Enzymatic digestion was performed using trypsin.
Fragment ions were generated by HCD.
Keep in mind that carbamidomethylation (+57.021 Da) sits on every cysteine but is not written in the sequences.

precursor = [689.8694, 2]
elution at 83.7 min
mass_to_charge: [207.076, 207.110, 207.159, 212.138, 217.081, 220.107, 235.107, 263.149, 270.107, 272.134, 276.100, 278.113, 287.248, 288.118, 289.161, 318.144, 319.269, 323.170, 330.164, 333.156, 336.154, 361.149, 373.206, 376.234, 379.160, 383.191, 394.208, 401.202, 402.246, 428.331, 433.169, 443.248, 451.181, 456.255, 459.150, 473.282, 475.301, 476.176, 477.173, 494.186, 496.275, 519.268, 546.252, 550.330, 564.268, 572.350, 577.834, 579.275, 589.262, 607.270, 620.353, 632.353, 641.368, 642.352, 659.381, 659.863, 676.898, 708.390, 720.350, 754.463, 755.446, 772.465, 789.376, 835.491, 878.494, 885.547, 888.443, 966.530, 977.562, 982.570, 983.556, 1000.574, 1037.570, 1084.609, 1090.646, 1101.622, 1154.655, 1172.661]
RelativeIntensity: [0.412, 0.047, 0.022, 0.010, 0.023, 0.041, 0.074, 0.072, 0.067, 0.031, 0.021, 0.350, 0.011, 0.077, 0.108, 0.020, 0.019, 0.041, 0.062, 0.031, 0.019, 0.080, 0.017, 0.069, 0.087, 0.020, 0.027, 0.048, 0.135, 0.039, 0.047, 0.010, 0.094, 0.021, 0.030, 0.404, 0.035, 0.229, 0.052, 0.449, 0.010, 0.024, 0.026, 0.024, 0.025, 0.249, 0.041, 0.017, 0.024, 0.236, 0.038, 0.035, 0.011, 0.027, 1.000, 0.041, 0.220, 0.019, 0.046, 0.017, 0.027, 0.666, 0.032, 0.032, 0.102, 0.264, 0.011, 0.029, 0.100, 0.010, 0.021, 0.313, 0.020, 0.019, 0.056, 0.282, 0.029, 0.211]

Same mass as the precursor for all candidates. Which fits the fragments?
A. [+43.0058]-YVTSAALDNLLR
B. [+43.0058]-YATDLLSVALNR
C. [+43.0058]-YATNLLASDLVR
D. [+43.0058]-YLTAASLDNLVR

Option B, [+43.0058]-YATDLLSVALNR. Matched b and y ions by option: 2 for A, 16 for B, 6 for C and 2 for D.

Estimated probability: 0.99
Assigned peaks: 207.076 [b1]; 217.081 [TD internal]; 270.107 [ATD-18 internal]; 272.134 [y2-17]; 278.113 [b2]; 288.118 [ATD internal]; 289.161 [y2]; 330.164 [TDL internal]; 361.149 [b3-18]; 379.160 [b3]; 401.202 [ATDL internal]; 402.246 [y3]; 443.248 [TDLL internal]; 456.255 [y4-17]; 473.282 [y4]; 476.176 [b4-18]; 494.186 [b4]; 572.350 [y5]; 577.834 [y11-18^2]; 579.275 [a5]; 589.262 [b5-18]; 607.270 [b5]; 641.368 [y6-18]; 642.352 [y6-17]; 659.381 [y6]; 720.350 [b6]; 755.446 [y7-17]; 772.465 [y7]; 789.376 [b7-18]; 885.547 [y8]; 888.443 [b8-18]; 982.570 [y9-18]; 983.556 [y9-17]; 1000.574 [y9]; 1101.622 [y10]; 1154.655 [y11-18]; 1172.661 [y11]